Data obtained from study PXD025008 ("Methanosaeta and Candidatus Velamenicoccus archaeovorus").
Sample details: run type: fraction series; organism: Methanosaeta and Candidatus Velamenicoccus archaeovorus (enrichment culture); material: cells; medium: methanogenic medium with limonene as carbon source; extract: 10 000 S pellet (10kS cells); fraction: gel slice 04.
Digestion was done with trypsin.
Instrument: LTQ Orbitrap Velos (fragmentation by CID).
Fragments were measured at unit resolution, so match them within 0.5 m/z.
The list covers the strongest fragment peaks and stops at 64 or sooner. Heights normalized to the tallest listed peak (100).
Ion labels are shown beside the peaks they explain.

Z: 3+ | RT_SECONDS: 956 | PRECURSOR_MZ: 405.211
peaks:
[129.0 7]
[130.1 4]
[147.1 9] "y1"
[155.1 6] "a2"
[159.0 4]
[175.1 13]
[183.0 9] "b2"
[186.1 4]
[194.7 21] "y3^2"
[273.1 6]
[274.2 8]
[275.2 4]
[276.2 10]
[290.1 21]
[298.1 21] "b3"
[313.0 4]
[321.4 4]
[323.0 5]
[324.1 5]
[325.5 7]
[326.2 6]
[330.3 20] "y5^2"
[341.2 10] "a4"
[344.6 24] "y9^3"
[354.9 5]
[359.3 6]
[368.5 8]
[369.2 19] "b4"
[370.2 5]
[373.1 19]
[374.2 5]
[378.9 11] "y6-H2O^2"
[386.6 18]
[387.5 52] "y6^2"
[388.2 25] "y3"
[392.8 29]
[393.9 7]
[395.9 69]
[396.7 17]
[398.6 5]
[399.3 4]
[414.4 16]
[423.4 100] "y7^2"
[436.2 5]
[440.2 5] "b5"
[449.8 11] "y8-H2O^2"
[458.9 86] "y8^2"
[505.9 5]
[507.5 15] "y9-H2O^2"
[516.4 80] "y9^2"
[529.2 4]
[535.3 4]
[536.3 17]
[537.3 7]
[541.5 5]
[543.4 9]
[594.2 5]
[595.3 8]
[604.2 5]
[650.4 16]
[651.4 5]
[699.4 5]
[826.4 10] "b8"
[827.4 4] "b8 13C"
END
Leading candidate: [Gln->pyro-Glu]-QADAADRDLKK (prob. 99%)
Molecular formula: C50H84N16O19
Calculated mass: 1212.6099 Da
Explained intensity: 56%
Cleavages seen: 7 of 10
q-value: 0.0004
Precursor neutral mass: 1212.611 Da